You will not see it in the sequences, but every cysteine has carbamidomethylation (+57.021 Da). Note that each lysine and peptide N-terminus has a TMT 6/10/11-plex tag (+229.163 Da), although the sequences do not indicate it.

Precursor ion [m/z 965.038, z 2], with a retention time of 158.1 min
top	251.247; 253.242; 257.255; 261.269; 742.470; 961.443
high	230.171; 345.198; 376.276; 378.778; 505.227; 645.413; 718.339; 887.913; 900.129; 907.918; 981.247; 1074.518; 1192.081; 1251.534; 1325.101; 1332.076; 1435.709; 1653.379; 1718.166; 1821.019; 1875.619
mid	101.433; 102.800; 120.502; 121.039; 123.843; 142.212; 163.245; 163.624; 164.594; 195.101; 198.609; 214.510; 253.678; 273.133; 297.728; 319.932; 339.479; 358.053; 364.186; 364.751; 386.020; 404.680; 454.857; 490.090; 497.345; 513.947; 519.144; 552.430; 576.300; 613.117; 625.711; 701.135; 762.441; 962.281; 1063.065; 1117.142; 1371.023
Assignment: DCVNWGLLPPATK - 99%
Modified residues: only the fixed ones
Intensity explained: 31%
Backbone bonds with an ion: 8 of 12
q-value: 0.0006
Protein's organism: Mytilus galloprovincialis
Precursor neutral mass: 1928.061 Da
Peak labels:
- 376.276: y1
- 645.413: y4
- 742.470: y5
- 345.198: b1
- 505.227: b2
- 718.339: b4
- 961.443: b6
- 1074.518: b7
- 1435.709: b11-NH3
- 576.300: a3
- 230.171: cleaved tag

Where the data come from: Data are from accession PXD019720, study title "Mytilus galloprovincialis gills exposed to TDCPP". The biological material was derived from Mytilus galloprovincialis. Recorded for this sample: run type: fraction series; material: gills; mixed conditions: control, solvent control (acetone) and TDCPP 10 µg/L at 7 and 28 days; extract: high pH reversed-phase peptide fraction; fraction: fraction 6. Peptides were produced with trypsin as the protease. Recorded on LTQ Orbitrap Elite.